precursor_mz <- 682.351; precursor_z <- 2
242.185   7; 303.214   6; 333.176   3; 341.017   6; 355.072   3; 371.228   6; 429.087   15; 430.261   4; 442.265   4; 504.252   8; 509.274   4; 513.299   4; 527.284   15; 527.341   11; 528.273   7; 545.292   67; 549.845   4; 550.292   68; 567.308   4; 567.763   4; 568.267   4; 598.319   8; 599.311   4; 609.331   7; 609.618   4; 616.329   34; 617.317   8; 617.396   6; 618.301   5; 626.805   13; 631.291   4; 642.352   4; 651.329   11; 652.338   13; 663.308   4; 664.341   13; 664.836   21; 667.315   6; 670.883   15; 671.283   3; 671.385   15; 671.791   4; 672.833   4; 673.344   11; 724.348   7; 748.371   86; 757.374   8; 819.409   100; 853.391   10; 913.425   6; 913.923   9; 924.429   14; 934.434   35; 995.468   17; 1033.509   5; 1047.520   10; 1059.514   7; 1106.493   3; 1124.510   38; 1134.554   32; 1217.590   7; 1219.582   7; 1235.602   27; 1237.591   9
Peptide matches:
- KTSLDAPFSNQR (very strong)
Modifications: none
Calculated mass: 1362.6892 Da
Backbone bonds with an ion: 7 of 11
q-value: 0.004
Measured neutral mass: 1362.687 Da
Order taken from the database: P7-F8, S9-R12
Fragment annotation: y7 819.41, y6 748.37, b5 545.29, y8 934.43, b6 616.33, y10 1134.55, y11 1235.60, b5-H2O 527.28, precursor-H2O++ 673.34, y9 1047.52, y4 504.25, b6-H2O 598.32, y11-H2O 1217.59, y11++ 618.30, b4 430.26

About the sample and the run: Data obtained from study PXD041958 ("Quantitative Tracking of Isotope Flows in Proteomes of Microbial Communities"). Conditions of this sample: organism: acid mine drainage microbial community; material: biofilm; time: time point 0; setting: laboratory bioreactor, 40 °C, aerobic. Digest: trypsin. Spectra from LTQ Orbitrap Velos, fragmentation method CID.